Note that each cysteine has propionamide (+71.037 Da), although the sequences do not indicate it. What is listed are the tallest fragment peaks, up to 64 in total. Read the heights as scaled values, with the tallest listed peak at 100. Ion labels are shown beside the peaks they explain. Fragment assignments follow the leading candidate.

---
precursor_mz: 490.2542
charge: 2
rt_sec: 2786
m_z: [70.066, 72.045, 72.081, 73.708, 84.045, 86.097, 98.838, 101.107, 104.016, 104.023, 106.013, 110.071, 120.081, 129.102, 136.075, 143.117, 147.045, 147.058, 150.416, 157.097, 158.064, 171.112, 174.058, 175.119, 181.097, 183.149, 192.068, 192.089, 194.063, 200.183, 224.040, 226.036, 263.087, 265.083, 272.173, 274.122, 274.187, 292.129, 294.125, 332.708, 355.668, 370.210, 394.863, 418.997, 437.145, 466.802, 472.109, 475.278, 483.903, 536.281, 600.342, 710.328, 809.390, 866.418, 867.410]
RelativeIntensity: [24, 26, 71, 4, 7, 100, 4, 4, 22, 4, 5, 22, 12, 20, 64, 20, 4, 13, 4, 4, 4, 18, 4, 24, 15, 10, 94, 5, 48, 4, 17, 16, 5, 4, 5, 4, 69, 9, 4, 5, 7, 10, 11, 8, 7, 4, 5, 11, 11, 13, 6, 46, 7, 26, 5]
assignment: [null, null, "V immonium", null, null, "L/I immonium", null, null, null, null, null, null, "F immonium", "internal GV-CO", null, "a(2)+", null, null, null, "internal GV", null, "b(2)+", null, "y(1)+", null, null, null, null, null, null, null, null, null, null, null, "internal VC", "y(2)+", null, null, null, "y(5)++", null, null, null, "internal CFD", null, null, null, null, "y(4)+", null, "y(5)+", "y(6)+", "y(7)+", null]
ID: LGVCFDVR - firm
Backbone bonds with an ion: 6 of 7
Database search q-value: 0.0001
From protein: Nucleolar RNA helicase 2 (Ddx21, Q9JIK5)
Residues: 751-758
Protein's organism: Mus musculus
Observed mass: 978.494 Da

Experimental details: Species: Mus musculus. The sample: strain: NIH-3T3; material: fibroblast cells; treatment: retroviral transduction of ARHGAP36-LAP; time: 24 hours after transduction; medium: DMEM with 10% calf serum; extract: LAP tandem affinity purification (anti-GFP and S-protein beads), on-bead digest. Protease: trypsin.